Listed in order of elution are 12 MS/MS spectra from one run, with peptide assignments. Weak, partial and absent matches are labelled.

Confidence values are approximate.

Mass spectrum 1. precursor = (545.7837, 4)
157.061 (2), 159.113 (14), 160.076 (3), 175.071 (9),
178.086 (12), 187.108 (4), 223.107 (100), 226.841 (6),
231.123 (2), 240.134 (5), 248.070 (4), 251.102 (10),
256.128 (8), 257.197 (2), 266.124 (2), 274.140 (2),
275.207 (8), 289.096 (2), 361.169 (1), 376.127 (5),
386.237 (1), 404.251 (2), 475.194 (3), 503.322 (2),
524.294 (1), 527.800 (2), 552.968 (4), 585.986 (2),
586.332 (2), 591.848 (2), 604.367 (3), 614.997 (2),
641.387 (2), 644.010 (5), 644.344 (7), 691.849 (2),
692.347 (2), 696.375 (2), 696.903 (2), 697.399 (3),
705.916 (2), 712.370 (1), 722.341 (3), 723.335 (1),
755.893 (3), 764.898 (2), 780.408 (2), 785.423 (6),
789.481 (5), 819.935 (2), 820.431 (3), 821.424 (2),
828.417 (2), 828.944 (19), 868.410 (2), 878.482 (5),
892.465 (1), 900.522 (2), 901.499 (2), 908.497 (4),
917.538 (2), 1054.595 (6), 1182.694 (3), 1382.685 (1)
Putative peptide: SYSSVSC(cam)QVKHQGKTVEKK
Certainty: more likely than not, 75%
Other possibilities: another sequence or form [less likely, 25%]
Assignments: 275.207 is y2 | 404.251 is y3 | 503.322 is y4 | 604.367 is y5 | 789.481 is y7 | 917.538 is y8 | 1054.595 is y9 | 527.800 is y9^2 | 1182.694 is y10 | 591.848 is y10^2 | 641.387 is y11^2 | 785.423 is y13^2 | 828.944 is y14^2 | 552.968 is y14^3 | 878.482 is y15^2 | 585.986 is y15^3 | 614.997 is y16^3 | 644.010 is y17^3 | 251.102 is b2 | 257.197 is y2-H2O | 386.237 is y3-H2O | 900.522 is y8-NH3 | 696.903 is y12-NH3^2 | 819.935 is y14-H2O^2 | 820.431 is y14-NH3^2 | 223.107 is a2 | 157.061 is int SS-H2O | 159.113 is int SV-CO | 175.071 is int SS | 187.108 is int SV | 248.070 is int SC(cam) | 256.128 is int SSV-H2O | 266.124 is int HQ | 274.140 is int SSV | 289.096 is int C(cam)Q | 361.169 is int SSVS | 376.127 is int SC(cam)Q | 475.194 is int VSC(cam)Q | 644.344 is y17^3 iso1 | 697.399 is y12-NH3^2 iso1

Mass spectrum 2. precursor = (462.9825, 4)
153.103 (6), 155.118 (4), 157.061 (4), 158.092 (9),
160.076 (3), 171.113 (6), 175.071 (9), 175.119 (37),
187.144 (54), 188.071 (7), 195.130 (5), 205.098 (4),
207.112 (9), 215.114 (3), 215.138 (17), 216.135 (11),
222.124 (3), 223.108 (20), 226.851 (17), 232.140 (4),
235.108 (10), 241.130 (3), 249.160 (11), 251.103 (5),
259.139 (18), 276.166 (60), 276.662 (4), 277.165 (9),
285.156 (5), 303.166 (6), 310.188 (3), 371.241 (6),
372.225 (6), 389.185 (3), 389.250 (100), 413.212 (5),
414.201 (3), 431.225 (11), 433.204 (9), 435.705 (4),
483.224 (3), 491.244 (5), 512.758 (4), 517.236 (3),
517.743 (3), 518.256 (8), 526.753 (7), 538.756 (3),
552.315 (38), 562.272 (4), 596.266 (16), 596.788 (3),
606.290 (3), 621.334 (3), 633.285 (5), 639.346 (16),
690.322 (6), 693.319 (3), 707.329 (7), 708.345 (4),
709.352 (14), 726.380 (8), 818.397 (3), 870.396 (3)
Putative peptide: SSKQSN(deam)GKYAASSYLTR
Certainty: almost certain, 98%
Assignments: 175.119 is y1 | 276.166 is y2 | 389.250 is y3 | 195.130 is y3^2 | 552.315 is y4 | 276.662 is y4^2 | 639.346 is y5 | 726.380 is y6 | 175.071 is b2 | 303.166 is b3 | 431.225 is b4 | 518.256 is b5 | 633.285 is b6 | 818.397 is b8 | 526.753 is b10^2 | 562.272 is b11^2 | 433.204 is b13^3 | 158.092 is y1-NH3 | 259.139 is y2-NH3 | 371.241 is y3-H2O | 372.225 is y3-NH3 | 621.334 is y5-H2O | 709.352 is y6-NH3 | 157.061 is b2-H2O | 285.156 is b3-H2O | 413.212 is b4-H2O | 414.201 is b4-NH3 | 207.112 is b4-H2O^2 | 517.743 is b10-H2O^2 | 596.788 is b12-H2O^2 | 187.144 is int LT-CO | 215.138 is int LT | 216.135 is int SK | 223.108 is int SY-CO | 235.108 is int YA | 251.103 is int SY

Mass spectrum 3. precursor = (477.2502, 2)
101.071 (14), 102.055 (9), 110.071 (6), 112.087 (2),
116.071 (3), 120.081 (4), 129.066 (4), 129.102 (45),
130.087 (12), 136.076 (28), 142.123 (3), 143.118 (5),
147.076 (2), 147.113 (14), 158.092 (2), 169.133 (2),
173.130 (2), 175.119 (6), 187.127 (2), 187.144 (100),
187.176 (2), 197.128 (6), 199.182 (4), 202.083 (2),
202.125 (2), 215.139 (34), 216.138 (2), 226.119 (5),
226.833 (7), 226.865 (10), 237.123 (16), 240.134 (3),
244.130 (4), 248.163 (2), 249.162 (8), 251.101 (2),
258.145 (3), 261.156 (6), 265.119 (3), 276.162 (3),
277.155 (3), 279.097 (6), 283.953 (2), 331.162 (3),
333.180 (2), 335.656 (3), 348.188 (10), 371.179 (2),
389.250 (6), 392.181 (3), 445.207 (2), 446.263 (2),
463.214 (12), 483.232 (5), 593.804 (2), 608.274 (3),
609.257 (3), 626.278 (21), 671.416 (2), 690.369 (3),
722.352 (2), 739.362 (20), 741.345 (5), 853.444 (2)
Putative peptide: TLIYSN(deam)NK
Certainty: highly likely, 90%
Assignments: 147.113 is y1 | 261.156 is y2 | 463.214 is y4 | 626.278 is y5 | 739.362 is y6 | 215.139 is b2 | 129.102 is y1-H2O | 130.087 is y1-NH3 | 244.130 is y2-NH3 | 445.207 is y4-H2O | 608.274 is y5-H2O | 609.257 is y5-NH3 | 197.128 is b2-H2O | 187.144 is a2 | 249.162 is int IY-CO | 251.101 is int YS | 277.155 is int IY | 136.076 is imm(Y)

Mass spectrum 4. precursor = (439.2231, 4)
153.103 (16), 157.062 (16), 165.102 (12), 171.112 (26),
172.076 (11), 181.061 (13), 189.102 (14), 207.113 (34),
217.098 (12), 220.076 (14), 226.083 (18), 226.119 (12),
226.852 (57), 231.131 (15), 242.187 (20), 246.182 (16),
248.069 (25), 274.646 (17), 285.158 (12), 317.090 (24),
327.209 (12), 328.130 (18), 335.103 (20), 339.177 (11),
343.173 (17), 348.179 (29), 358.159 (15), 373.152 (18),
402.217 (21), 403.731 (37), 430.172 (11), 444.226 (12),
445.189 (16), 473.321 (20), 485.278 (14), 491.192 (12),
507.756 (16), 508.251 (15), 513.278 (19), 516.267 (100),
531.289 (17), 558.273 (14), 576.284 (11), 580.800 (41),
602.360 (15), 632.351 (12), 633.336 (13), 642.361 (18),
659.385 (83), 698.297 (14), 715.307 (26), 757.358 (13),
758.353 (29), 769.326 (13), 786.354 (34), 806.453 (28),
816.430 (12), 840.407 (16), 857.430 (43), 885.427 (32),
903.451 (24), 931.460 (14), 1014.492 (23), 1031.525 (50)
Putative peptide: LKC(cam)SSFQN(-nh3)FGERAVK
Certainty: about even, 50%
Other possibilities: LKC(cam)SSFQ(-nh3)NFGERAVK [less likely, 25%]; another sequence or form [less likely, 25%]
Assignments, taking the likeliest candidate: 246.182 is y2 | 473.321 is y4 | 602.360 is y5 | 659.385 is y6 | 806.453 is y7 | 403.731 is y7^2 | 1031.525 is y9 | 516.267 is y9^2 | 242.187 is b2 | 402.217 is b3 | 576.284 is b5 | 642.361 is y6-NH3 | 1014.492 is y9-NH3 | 507.756 is y9-NH3^2 | 580.800 is y10-H2O^2 | 558.273 is b5-H2O | 317.090 is int C(cam)SS-H2O | 335.103 is int C(cam)SS | 343.173 is int GER | 373.152 is int FQN(-nh3) | 430.172 is int QN(-nh3)FG

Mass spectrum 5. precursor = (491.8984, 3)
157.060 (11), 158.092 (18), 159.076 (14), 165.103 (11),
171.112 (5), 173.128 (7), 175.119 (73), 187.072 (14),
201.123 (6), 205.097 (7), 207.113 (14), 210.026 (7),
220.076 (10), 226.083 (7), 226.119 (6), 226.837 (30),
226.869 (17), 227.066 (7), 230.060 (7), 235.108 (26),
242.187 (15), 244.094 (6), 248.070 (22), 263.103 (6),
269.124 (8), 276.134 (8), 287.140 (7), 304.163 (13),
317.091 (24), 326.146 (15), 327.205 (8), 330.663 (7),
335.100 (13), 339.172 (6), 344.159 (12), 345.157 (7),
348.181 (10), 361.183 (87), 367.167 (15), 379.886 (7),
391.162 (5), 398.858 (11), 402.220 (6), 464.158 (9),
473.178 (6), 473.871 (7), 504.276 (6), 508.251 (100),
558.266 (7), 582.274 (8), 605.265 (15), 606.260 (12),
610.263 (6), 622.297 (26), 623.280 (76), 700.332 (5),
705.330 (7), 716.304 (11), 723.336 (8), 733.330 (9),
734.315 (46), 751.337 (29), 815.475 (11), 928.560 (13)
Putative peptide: LKC(cam)SSFQN(deam)FGER
Certainty: highly likely, 95%
Assignments: 175.119 is y1 | 304.163 is y2 | 361.183 is y3 | 508.251 is y4 | 623.280 is y5 | 751.337 is y6 | 242.187 is b2 | 402.220 is b3 | 158.092 is y1-NH3 | 344.159 is y3-NH3 | 605.265 is y5-H2O | 606.260 is y5-NH3 | 733.330 is y6-H2O | 734.315 is y6-NH3 | 367.167 is y6-H2O^2 | 558.266 is b5-H2O | 705.330 is b6-H2O | 159.076 is int GE-CO | 187.072 is int GE | 205.097 is int FG | 207.113 is int SF-CO | 220.076 is int C(cam)S-CO | 230.060 is int C(cam)S-H2O | 235.108 is int SF | 244.094 is int QN(deam) | 248.070 is int C(cam)S | 263.103 is int N(deam)F | 276.134 is int FQ | 317.091 is int C(cam)SS-H2O | 335.100 is int C(cam)SS | 391.162 is int FQN(deam)

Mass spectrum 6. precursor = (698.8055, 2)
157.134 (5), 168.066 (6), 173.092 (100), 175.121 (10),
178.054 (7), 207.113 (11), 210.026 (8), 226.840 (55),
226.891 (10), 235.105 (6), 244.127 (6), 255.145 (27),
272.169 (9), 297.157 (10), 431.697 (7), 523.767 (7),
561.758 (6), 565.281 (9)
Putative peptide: SFKMADEAGSEAGP
Certainty: more likely than not, 75%
Other possibilities: another sequence or form [less likely, 25%]
Assignments: 173.092 is y2 | 244.127 is y3 | 235.105 is b2 | 565.281 is b5 | 431.697 is b8-H2O^2 | 207.113 is a2

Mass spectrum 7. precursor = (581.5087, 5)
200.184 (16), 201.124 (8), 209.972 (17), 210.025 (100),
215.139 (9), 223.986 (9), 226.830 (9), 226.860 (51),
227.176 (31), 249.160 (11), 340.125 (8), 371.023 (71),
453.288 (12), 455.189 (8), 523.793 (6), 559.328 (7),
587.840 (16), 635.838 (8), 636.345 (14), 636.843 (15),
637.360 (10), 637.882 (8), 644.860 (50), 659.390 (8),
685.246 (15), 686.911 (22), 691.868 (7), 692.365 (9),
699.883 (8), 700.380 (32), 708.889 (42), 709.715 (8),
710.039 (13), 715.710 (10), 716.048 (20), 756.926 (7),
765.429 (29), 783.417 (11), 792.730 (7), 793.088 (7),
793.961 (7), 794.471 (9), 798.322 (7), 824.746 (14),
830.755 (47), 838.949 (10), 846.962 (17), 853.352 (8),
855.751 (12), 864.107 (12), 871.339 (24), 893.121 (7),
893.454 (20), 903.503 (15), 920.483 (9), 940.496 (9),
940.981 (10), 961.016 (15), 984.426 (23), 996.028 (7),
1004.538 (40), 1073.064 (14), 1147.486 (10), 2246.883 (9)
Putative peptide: LISVDTEHSDIYLQNGPDRIGRLYK as its M+1 isotope
Certainty: almost certain, 99%
Assignments: 453.288 is y7^2 | 559.328 is y9^2 | 587.840 is y10^2 | 644.860 is y11^2 | 708.889 is y12^2 | 765.429 is y13^2 | 846.962 is y14^2 | 903.503 is y15^2 | 961.016 is y16^2 | 1004.538 is y17^2 | 1073.064 is y18^2 | 715.710 is y18^3 | 830.755 is y21^3 | 227.176 is b2 | 636.345 is y11-NH3^2 | 699.883 is y12-H2O^2 | 700.380 is y12-NH3^2 | 756.926 is y13-NH3^2 | 996.028 is y17-NH3^2 | 340.125 is int HSD | 455.189 is int TEHS | 636.843 is y11-NH3^2 iso1 | 716.048 is y18^3 iso1

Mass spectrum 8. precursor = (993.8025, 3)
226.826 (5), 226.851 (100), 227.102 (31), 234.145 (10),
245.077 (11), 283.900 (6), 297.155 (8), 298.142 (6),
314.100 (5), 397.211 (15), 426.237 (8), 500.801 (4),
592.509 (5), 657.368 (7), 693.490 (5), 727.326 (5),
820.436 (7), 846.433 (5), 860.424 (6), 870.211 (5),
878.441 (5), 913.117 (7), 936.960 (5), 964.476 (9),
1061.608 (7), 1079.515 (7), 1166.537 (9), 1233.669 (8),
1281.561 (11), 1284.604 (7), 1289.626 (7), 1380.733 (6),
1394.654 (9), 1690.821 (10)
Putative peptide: GQPEPEAKYSTTPAQLDSDGSYFLYSK
Certainty: highly likely, 90%
Assignments: 234.145 is y2 | 397.211 is y3 | 657.368 is y5 | 820.436 is y6 | 964.476 is y8 | 1079.515 is y9 | 1166.537 is y10 | 1281.561 is y11 | 1394.654 is y12 | 1690.821 is y15 | 1284.604 is y23^2 | 1289.626 is b12 | 297.155 is int PAQ | 298.142 is int PEA | 426.237 is int PEAK

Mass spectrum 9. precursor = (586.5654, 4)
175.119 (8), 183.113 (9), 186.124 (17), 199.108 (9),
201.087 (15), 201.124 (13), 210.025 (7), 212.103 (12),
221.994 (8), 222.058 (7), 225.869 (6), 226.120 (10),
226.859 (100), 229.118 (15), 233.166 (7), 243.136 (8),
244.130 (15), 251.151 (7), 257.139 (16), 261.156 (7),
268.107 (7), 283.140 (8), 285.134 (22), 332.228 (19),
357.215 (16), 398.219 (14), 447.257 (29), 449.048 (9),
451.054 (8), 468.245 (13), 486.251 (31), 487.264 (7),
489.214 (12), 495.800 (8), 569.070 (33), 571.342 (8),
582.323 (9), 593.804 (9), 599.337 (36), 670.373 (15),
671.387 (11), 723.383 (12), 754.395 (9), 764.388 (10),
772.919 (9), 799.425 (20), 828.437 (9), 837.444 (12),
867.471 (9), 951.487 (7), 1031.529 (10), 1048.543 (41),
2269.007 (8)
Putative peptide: KDLEIAEVLFHPNYNIN(deam)GKK
Certainty: almost certain, 98%
Assignments: 332.228 is y3 | 447.257 is y4 | 837.444 is y7 | 951.487 is y8 | 1048.543 is y9 | 723.383 is y12^2 | 772.919 is y13^2 | 244.130 is b2 | 357.215 is b3 | 486.251 is b4 | 599.337 is b5 | 670.373 is b6 | 799.425 is b7 | 1031.529 is y9-NH3 | 764.388 is y13-NH3^2 | 828.437 is y14-H2O^2 | 226.120 is b2-H2O | 468.245 is b4-H2O | 582.323 is b5-NH3 | 571.342 is a5 | 186.124 is int GK | 201.087 is int AE | 201.124 is int DL-CO | 212.103 is int PN | 229.118 is int DL | 243.136 is int LE | 257.139 is int FH-CO | 285.134 is int FH | 398.219 is int LFH

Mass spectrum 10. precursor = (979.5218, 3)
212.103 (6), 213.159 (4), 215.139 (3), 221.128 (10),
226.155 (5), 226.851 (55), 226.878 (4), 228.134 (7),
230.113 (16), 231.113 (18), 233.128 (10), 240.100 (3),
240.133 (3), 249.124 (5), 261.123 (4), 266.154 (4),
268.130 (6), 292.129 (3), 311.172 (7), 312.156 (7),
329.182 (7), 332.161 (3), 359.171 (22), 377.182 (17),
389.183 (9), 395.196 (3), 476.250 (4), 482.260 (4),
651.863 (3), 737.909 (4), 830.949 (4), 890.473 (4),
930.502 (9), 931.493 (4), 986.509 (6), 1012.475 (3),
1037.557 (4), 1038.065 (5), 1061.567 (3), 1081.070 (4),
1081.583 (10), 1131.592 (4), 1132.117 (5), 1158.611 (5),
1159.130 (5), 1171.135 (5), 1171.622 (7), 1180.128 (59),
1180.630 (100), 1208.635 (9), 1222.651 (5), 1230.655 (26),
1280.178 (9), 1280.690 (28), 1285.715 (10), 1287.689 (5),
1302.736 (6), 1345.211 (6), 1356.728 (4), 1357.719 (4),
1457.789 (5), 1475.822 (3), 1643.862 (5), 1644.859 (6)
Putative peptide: FTQVTPTSLTAQWTAPNVQLTGYRVR as its M+1 isotope
Certainty: highly likely, 90%
Assignments: 1302.736 is y11 | 651.863 is y11^2 | 737.909 is y13^2 | 830.949 is y14^2 | 930.502 is y16^2 | 1037.557 is y18^2 | 1081.070 is y19^2 | 1131.592 is y20^2 | 1180.128 is y21^2 | 1230.655 is y22^2 | 1280.178 is y23^2 | 249.124 is b2 | 377.182 is b3 | 476.250 is b4 | 1285.715 is y11-NH3 | 1356.728 is y12-NH3 | 1457.789 is y13-NH3 | 1643.862 is y14-NH3 | 1171.135 is y21-H2O^2 | 1171.622 is y21-NH3^2 | 231.113 is b2-H2O | 359.171 is b3-H2O | 221.128 is a2 | 311.172 is int PNV | 329.182 is int TQV | 1038.065 is y18^2 iso1 | 1180.630 is y21^2 iso1 | 1280.690 is y23^2 iso1 | 1644.859 is y14-NH3 iso1

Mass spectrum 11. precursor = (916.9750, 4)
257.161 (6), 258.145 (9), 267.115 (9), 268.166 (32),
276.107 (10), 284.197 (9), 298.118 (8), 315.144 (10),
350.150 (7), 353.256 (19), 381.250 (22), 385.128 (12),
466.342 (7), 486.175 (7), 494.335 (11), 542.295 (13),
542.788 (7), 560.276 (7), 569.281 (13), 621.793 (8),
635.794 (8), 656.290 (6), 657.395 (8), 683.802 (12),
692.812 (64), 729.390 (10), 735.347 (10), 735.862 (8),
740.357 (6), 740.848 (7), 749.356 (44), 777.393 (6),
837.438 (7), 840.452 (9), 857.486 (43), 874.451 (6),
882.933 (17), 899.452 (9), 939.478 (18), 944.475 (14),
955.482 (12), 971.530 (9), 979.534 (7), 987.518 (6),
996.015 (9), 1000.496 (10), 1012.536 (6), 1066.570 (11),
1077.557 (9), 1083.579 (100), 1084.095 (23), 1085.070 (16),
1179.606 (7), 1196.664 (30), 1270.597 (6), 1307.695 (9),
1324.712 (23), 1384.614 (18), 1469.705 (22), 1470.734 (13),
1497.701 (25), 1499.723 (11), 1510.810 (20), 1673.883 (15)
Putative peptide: SC(cam)HTGLGRSAGWNIPIGLLYWQLPEPRESLQK as its M+1 isotope
Certainty: highly likely, 90%
Assignments: 857.486 is y7 | 1083.579 is y9 | 542.295 is y9^2 | 1196.664 is y10 | 1324.712 is y11 | 1510.810 is y12 | 1673.883 is y13 | 837.438 is y13^2 | 1084.095 is y18^2 | 385.128 is b3 | 486.175 is b4 | 656.290 is b6 | 1270.597 is b12 | 635.794 is b12^2 | 1384.614 is b13 | 692.812 is b13^2 | 1497.701 is b14 | 749.356 is b14^2 | 882.933 is b17^2 | 939.478 is b18^2 | 996.015 is b19^2 | 1077.557 is b20^2 | 257.161 is y2-H2O | 258.145 is y2-NH3 | 840.452 is y7-NH3 | 1066.570 is y9-NH3 | 1307.695 is y11-NH3 | 683.802 is b13-H2O^2 | 740.357 is b14-H2O^2 | 740.848 is b14-NH3^2 | 987.518 is b19-NH3^2 | 1469.705 is a14 | 268.166 is int PIG | 284.197 is int IGL | 315.144 is int WQ | 350.150 is int YW | 381.250 is int IPIG | 494.335 is int PIGLL | 657.395 is int PIGLLY

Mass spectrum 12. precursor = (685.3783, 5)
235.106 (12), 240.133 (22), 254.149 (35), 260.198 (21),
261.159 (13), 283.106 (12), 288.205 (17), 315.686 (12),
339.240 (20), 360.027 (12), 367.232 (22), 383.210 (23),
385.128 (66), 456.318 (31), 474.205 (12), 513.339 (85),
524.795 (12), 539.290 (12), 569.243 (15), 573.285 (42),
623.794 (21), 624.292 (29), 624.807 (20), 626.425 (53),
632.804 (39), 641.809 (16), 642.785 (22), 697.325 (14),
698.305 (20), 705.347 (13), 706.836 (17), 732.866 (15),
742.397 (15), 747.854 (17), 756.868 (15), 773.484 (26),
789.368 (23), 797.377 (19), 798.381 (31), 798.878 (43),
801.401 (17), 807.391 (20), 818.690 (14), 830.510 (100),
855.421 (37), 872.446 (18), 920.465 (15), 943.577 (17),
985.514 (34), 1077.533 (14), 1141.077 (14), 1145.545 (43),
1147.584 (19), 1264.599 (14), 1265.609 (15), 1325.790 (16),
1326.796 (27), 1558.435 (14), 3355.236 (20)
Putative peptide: KALYHQYTDGSFTTILEKPVWLGFLGPVIK as its M+1 isotope
Certainty: highly likely, 90%
Assignments: 260.198 is y2 | 456.318 is y4 | 513.339 is y5 | 626.425 is y6 | 773.484 is y7 | 830.510 is y8 | 1325.790 is y12 | 1264.599 is b11 | 632.804 is b11^2 | 756.868 is b13^2 | 807.391 is b14^2 | 920.465 is b16^2 | 623.794 is b11-H2O^2 | 624.292 is b11-NH3^2 | 697.325 is b12-H2O^2 | 747.854 is b13-H2O^2 | 798.381 is b14-H2O^2 | 798.878 is b14-NH3^2 | 855.421 is b15-NH3^2 | 235.106 is int SF | 254.149 is int GPV | 261.159 is int FL | 367.232 is int LGPV | 383.210 is int PVW | 1265.609 is b11 iso1 | 1326.796 is y12 iso1

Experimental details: Sample species: Equus caballus. Experimental condition: health: non-pregnant; time: day 14 post-ovulation. Cleavage enzyme: trypsin. Ion dissociation was performed by HCD.